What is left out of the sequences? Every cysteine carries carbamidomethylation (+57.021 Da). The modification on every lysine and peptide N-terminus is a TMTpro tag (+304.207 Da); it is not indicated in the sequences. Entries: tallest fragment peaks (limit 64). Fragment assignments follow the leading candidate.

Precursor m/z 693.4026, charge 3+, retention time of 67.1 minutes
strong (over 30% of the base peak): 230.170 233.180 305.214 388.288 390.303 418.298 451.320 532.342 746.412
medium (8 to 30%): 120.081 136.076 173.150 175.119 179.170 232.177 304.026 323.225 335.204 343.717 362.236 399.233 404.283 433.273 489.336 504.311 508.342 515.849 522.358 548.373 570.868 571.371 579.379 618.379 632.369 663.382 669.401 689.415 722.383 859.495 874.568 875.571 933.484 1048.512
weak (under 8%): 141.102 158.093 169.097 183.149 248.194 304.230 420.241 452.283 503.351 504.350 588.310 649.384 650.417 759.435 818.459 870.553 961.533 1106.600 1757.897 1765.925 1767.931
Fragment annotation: 451.320 y1, 515.849 y3^2+, 418.298 b1, 489.336 b2, 618.379 b3, 689.415 b4, 818.459 b5, 933.484 b6, 1048.512 b7, 390.303 a1, 120.081 imm. F, 305.214 tag ion
Sequence: LAEAEDDFKK
Reliability: very high, 99%
PTMs: only the fixed ones
Chemical formula: C75[13C]21H155N15[15N]6O28
Calculated monoisotopic mass: 2077.1877 Da
Explained intensity: 36%
Bond coverage: 8 of 9
Order not shown by the fragments: F8-K9

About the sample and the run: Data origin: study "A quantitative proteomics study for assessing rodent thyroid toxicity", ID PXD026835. Organism of origin: Rattus norvegicus. Conditions of this sample: strain: Wistar (RjHan:WI), male; material: liver; fraction: 2. The digestion used trypsin. Instrument and fragmentation method: Q Exactive HF, HCD.